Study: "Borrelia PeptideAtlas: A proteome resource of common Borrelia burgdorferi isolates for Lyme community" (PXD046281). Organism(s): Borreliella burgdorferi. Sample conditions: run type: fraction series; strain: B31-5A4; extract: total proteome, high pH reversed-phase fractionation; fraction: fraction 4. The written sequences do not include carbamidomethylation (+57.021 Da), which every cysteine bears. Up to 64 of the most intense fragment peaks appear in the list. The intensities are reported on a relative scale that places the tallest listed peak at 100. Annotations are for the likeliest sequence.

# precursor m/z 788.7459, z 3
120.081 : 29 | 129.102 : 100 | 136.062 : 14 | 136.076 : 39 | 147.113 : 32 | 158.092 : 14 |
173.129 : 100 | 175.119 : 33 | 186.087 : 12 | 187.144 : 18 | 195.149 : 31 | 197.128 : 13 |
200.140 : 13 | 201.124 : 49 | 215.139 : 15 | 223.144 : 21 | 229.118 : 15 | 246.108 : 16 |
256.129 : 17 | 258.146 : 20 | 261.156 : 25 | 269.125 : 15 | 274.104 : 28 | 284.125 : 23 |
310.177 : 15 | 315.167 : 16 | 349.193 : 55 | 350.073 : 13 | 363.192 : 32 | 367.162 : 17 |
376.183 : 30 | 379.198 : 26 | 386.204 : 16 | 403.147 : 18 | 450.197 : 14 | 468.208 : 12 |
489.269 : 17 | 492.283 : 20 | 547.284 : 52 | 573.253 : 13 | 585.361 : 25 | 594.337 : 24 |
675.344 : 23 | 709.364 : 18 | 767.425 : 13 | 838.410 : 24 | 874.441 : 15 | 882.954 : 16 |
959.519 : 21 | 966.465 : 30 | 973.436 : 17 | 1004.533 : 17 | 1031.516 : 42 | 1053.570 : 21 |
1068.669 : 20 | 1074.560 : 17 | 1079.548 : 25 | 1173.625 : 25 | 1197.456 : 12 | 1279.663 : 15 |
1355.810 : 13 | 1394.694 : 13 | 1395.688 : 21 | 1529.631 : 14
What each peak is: y1 +K at 147.113; y2 +N at 261.156; y3 +D at 376.183; y4 +I at 489.269; y8 at 959.519; b2 +SL at 201.124; b3 +N at 315.167; b4 +A at 386.204; y1-H2O at 129.102; a2 at 173.129; Imm-Y at 136.076
Potential peptides:
1) SLNATIDAYNKNVDNIKIDNK picked at isotope +1 (tentative, 45%)
2) SLNATIDAYNKN[Deamidated]VDNIKIDNK (tentative, 40%)
The 1 Da shift has two readings: isotope or deamidation.
Measured neutral mass: 2363.216 Da (M+1 peak)